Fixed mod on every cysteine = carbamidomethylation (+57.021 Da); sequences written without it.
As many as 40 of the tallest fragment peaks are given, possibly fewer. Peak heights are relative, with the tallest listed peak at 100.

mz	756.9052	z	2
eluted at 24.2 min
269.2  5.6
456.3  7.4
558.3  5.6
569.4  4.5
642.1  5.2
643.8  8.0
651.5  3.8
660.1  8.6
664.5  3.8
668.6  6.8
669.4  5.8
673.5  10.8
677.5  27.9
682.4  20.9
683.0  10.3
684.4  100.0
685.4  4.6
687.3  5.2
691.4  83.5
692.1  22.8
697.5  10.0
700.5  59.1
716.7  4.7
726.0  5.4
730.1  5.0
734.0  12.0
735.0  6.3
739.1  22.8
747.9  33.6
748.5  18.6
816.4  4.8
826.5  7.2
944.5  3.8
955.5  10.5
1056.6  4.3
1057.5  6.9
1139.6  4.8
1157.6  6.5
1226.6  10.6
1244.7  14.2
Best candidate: RIGEIKEETTSHL
Match confidence: 0.99
Lower-ranked matches: none
Molecular formula: C64H109N19O23
Theoretical neutral mass: 1511.7944 Da
Error: +1.0 ppm
Bonds covered: 9 of 12
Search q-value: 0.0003
Termini: one end was not made by the enzyme
Order not fixed by the main ion series: R1-E4
Fragment assignments: 691.4 is b12++; 747.9 is prec-H2O++; 682.4 is b12-H2O++; 1244.7 is b11; 1226.6 is b11-H2O or y11-NH3; 955.5 is b8; 697.5 is b6; 456.3 is b4; 826.5 is b7; 1057.5 is y9; 1157.6 is b10; 269.2 is y2; 558.3 is y5; 687.3 is y6; 816.4 is y7; 1139.6 is b10-H2O; 569.4 is b5; 1056.6 is b9; 944.5 is y8

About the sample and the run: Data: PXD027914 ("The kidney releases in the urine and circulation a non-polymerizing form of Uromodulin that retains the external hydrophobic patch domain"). The sample derives from Homo sapiens. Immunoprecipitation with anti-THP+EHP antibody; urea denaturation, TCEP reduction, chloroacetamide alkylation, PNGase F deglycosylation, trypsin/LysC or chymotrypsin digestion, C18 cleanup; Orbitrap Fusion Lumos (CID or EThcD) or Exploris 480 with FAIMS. Conditions of this sample: method: Orbitrap Fusion Lumos, chymotrypsin digest, CID. Peptides were generated by digestion with chymotrypsin. Fragmentation used: CID. Fragment m/z values are accurate only to about 0.5.